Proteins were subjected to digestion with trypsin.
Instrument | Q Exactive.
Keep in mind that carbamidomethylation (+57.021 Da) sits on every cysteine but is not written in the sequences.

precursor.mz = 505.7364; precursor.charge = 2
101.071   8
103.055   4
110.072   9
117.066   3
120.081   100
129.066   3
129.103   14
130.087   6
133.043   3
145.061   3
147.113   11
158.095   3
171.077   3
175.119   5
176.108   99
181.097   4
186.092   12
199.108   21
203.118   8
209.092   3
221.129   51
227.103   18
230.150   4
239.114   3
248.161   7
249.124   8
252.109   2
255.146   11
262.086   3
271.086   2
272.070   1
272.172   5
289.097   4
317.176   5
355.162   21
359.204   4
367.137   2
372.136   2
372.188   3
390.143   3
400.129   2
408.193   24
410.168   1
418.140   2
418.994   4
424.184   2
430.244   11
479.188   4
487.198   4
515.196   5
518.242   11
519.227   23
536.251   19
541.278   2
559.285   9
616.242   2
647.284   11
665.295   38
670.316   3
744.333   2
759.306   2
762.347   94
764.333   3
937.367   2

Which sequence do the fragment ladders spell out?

The precursor appears at m/z 505.7364 with charge 2+; its neutral mass is 1009.458 Da.

For the y series, read from the C-terminus and start from water plus a proton (19.018):
y1 147.113: +128.095 = K
y2 248.161: +101.048 = T
y3 408.193: +160.032 = C(+57.02)
y4 536.251: +128.058 = Q
y5 665.295: +129.044 = E
y6 762.347: +97.052 = P
Spacing between the final y ion and MH+: 248.12 = possibly F + T

Reading, N- to C-terminus: [248.12 Da]PEQCTK (unresolved stretches are given as masses).

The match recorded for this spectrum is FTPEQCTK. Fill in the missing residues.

FT weighs 248.116, for the gap of 248.12.
The whole peptide comes to 1009.454 Da, against 1009.458 measured.

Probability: 99%
What each peak is: immonium Q at 101.071 | immonium F at 120.081 | y1-H2O at 129.103 | y1-NH3 at 130.087 | immonium C(cam) at 133.043 | y1 at 147.113 | internal TP-H2O at 181.097 | internal TP at 199.108 | internal PE-H2O at 209.092 | a2 at 221.129 | internal PE at 227.103 | y2-H2O at 230.150 | y2 at 248.161 | b2 at 249.124 | internal CT at 262.086 | internal QC at 289.097 | internal PEQ at 355.162 | internal QCT-H2O at 372.136 | internal QCT at 390.143 | internal EQC-H2O at 400.129 | y3 at 408.193 | internal EQC at 418.140 | internal PEQC at 515.196 | y4-H2O at 518.242 | y4-NH3 at 519.227 | y4 at 536.251 | internal PEQCT at 616.242 | y5-H2O at 647.284 | y5 at 665.295 | y6-H2O at 744.333 | y6 at 762.347